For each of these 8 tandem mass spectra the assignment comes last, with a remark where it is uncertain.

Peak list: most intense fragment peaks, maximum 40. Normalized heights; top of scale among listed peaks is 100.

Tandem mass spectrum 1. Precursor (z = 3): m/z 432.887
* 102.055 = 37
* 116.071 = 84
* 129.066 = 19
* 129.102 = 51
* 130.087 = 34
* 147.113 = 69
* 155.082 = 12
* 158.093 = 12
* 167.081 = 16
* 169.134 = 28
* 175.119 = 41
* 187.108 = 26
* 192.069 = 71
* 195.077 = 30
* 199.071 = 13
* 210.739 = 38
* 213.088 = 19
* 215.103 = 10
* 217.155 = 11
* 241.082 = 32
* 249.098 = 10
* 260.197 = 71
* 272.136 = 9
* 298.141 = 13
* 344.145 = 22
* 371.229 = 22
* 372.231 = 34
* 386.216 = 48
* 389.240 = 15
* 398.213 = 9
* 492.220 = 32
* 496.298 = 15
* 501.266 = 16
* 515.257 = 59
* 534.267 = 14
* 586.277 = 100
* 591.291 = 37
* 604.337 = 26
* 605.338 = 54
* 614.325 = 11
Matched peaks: no ion series assigned
Potential peptides: unassigned

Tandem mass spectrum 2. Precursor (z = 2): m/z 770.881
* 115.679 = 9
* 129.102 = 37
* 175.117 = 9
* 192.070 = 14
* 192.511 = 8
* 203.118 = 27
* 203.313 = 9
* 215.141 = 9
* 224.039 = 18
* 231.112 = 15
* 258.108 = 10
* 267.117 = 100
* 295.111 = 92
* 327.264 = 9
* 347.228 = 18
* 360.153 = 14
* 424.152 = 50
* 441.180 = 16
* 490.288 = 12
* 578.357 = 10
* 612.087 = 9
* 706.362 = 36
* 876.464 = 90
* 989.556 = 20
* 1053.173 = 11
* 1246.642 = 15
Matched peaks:
| m/z | ion |
|---|---|
| 129.102 | y1-H2O |
| 215.141 | internal IT |
| 231.112 | b2-CH4SO |
| 258.108 | internal EQ |
| 267.117 | a2 |
| 295.111 | b2 |
| 347.228 | y3 |
| 360.153 | b3-CH4SO |
| 424.152 | b3 |
| 490.288 | y4 |
| 706.362 | y6 |
| 876.464 | y8 |
| 989.556 | y9 |
| 1246.642 | y11 |
Potential peptides:
1. M(ox)FEQLGITDE(me)SLK [fairly high, 85%]
2. anything else [very low, 15%]
Modifications: oxidation on M1 and methylation on E10
Protein's organism: Bacillus subtilis

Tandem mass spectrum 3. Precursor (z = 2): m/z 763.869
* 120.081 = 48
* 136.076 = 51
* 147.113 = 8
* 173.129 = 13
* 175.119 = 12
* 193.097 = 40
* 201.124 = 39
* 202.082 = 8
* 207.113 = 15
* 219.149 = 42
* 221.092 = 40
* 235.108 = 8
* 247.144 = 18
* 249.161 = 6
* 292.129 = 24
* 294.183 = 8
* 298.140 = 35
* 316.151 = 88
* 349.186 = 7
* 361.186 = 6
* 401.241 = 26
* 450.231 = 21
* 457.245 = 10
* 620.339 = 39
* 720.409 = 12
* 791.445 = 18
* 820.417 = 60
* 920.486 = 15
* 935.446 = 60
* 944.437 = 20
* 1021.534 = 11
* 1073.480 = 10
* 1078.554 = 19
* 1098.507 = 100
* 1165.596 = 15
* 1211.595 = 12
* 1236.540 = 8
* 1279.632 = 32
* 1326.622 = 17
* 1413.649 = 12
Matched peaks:
| m/z | ion |
|---|---|
| 136.076 | imm. Y |
| 173.129 | a2 |
| 175.119 | y1 |
| 201.124 | b2 |
| 298.140 | b3-H2O |
| 316.151 | b3 |
| 349.186 | y3 |
| 450.231 | y4 |
| 620.339 | y6 |
| 820.417 | y8 |
| 935.446 | y9 |
| 1098.507 | y10 |
| 1211.595 | y11 |
| 1326.622 | y12 |
| 1413.649 | y13 |
Potential peptides:
1. ISDIYDGE(me)GITSSR [fairly high, 90%]
Modifications: methylation on E8
Protein's organism: Bacillus subtilis

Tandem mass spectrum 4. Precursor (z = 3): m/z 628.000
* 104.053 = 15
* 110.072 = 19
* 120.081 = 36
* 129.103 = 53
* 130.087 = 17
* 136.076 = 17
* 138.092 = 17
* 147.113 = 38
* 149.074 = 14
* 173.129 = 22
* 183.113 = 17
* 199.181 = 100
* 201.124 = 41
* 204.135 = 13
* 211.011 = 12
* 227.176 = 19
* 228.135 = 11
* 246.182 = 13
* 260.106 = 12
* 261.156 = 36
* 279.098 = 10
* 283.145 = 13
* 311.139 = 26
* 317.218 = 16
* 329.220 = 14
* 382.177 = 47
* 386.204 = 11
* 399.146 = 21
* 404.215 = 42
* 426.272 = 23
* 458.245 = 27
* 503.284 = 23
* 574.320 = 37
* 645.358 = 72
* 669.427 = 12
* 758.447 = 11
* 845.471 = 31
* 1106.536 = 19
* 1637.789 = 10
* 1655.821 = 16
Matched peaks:
| m/z | ion |
|---|---|
| 110.072 | imm. H |
| 129.103 | y1-H2O |
| 130.087 | y1-NH3 |
| 147.113 | y1 |
| 173.129 | internal IS-CO |
| 183.113 | internal IS-H2O |
| 199.181 | a2 |
| 201.124 | internal IS |
| 204.135 | y2 |
| 227.176 | b2 |
| 261.156 | y3 |
| 386.204 | y4-H2O |
| 399.146 | internal SC[+71.0371]H |
| 404.215 | y4 |
| 503.284 | y5 |
| 574.320 | y6 |
| 645.358 | y7 |
| 758.447 | y8 |
| 845.471 | y9 |
| 1106.536 | b11-H2O |
| 1655.821 | y17 |
Potential peptides:
1. LISC[+71.0371]HLGNGASIAAVE[+14.0157]GGK [low, 40%]
2. anything else [low, 60%]

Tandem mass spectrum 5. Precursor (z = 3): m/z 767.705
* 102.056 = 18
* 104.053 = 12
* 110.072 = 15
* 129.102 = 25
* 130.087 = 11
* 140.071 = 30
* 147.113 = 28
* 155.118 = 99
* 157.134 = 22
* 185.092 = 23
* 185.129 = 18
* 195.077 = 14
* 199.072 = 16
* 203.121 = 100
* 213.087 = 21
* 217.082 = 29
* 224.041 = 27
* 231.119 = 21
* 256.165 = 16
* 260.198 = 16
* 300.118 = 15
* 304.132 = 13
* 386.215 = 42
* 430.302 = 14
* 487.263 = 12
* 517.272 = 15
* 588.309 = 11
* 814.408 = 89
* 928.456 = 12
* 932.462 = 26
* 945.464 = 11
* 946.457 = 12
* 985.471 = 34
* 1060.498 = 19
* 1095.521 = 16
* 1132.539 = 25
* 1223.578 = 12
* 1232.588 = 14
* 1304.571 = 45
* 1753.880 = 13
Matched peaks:
| m/z | ion |
|---|---|
| 102.056 | a1 |
| 110.072 | imm. H |
| 129.102 | y1-H2O |
| 130.087 | y1-NH3 |
| 147.113 | y1 |
| 213.087 | b2-H2O |
| 260.198 | y2 |
| 300.118 | b3-H2O |
| 430.302 | y4 |
| 932.462 | b9 |
| 1232.588 | y11 |
| 1753.880 | y16 |
Potential peptides:
1. ETSETTAVLHSHDYANN(deam)GLLK [medium, 80%]
2. ETSETTAVLHSHDYAN(deam)NGLLK [very low, 5%]
3. anything else [very low, 15%]
Same sequence; the site is what is uncertain.
Protein's organism: Bacillus subtilis

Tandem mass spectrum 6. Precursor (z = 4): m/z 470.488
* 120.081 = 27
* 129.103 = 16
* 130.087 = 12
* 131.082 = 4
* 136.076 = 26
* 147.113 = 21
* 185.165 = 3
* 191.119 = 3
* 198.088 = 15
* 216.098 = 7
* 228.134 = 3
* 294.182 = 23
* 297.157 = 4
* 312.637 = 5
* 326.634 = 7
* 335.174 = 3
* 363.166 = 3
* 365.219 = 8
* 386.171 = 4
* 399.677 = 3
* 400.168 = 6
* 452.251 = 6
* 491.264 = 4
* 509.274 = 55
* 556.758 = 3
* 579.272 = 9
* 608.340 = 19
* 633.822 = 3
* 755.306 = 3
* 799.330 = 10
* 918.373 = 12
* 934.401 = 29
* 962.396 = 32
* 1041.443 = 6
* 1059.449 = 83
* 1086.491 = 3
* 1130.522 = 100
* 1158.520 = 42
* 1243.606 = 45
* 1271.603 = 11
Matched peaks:
| m/z | ion |
|---|---|
| 120.081 | imm. F |
| 129.103 | y1-H2O |
| 130.087 | y1-NH3 |
| 131.082 | a2 |
| 136.076 | imm. Y |
| 147.113 | y1 |
| 198.088 | internal GSA-H2O |
| 216.098 | internal GSA |
| 228.134 | internal LN |
| 294.182 | y2 |
| 363.166 | internal GSAF |
| 365.219 | y3 |
| 452.251 | y4 |
| 491.264 | y5-H2O |
| 509.274 | y5 |
| 608.340 | y6 |
| 799.330 | b7 |
| 934.401 | a8 |
| 962.396 | b8 |
| 1041.443 | b9-H2O |
| 1059.449 | b9 |
| 1130.522 | a10 |
| 1158.520 | b10 |
| 1243.606 | a11 |
| 1271.603 | b11 |
Potential peptides:
1. GTLNVEFYPVLVGSAFK, carrying a calcium ion in place of two protons (+37.947 Da) at an undetermined site [fairly high, 90%]
Protein's organism: Bacillus subtilis

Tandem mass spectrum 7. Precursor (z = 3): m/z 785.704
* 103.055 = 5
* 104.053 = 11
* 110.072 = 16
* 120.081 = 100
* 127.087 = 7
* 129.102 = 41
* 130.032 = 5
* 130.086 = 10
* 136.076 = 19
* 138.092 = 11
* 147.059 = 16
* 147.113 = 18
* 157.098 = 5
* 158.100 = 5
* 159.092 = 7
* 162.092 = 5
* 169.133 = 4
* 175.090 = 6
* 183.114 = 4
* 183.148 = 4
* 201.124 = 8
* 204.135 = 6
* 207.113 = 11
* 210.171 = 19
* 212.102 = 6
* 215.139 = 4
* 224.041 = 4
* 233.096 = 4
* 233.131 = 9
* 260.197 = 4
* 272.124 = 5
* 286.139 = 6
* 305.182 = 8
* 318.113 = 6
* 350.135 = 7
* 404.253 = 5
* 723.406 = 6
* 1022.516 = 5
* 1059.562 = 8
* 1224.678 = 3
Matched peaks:
| m/z | ion |
|---|---|
| 104.053 | imm. M |
| 120.081 | imm. F |
| 129.102 | y1-H2O |
| 130.086 | y1-NH3 |
| 136.076 | imm. Y |
| 147.113 | y1 |
| 157.098 | internal GV |
| 183.114 | b2-NH3 |
| 201.124 | internal IS |
| 204.135 | y2 |
| 305.182 | y3 |
| 318.113 | internal AMD |
| 404.253 | y4 |
| 723.406 | y7 |
Potential peptides:
1. KAC[+71.0371]AMDISAAC[+71.0371]AGFM[+15.9949]YGVVTGK with an M+3 precursor [low, 40%]
2. KAC[+71.0371]AM[+15.9949]DISAAC[+71.0371]AGFMYGVVTGK with an M+3 precursor [very low, 20%]
3. anything else [low, 40%]
Same sequence; the site is what is uncertain.

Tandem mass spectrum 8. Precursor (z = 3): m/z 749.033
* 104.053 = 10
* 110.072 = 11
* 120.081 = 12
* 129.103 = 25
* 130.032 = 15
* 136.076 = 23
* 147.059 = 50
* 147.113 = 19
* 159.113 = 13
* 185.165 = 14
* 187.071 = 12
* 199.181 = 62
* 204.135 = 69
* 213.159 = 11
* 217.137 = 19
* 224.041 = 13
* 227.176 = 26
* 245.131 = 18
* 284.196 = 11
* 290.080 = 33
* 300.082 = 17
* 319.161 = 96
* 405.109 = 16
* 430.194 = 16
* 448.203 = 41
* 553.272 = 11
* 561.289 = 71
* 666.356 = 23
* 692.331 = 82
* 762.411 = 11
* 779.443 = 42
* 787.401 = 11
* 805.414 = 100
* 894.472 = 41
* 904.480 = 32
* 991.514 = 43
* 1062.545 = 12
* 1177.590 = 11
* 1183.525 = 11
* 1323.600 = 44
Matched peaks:
| m/z | ion |
|---|---|
| 104.053 | imm. M |
| 129.103 | y1-H2O |
| 147.113 | y1 |
| 185.165 | internal VL-CO |
| 187.071 | internal DA |
| 199.181 | a2 |
| 204.135 | y2 |
| 213.159 | internal VL |
| 217.137 | internal LM-CO |
| 227.176 | b2 |
| 245.131 | internal LM |
| 284.196 | b3 |
| 290.080 | internal DC[+71.0371] |
| 319.161 | y3 |
| 405.109 | internal DC[+71.0371]D |
| 430.194 | y4-H2O |
| 448.203 | y4 |
| 561.289 | y5 |
| 666.356 | b8 |
| 692.331 | y6 |
| 762.411 | b9-NH3 |
| 779.443 | b9 |
| 787.401 | y7-H2O |
| 805.414 | y7 |
| 894.472 | b10 |
| 904.480 | y8 |
| 991.514 | y9 |
| 1062.545 | y10 |
| 1177.590 | y11 |
| 1323.600 | b14-H2O |
Potential peptides:
1. LLGGGGPNIDC[+71.0371]DASVLMLEN[+0.9840]GK [fairly high, 90%]
Protein's organism: Bacillus subtilis

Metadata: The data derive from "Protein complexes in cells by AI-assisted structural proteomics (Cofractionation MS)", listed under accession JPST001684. The origin of the sample is Bacillus subtilis subsp. subtilis str. 168. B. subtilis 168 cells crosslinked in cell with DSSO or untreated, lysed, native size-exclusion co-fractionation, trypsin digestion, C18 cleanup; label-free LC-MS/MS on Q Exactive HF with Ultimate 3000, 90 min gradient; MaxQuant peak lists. Protease used: trypsin.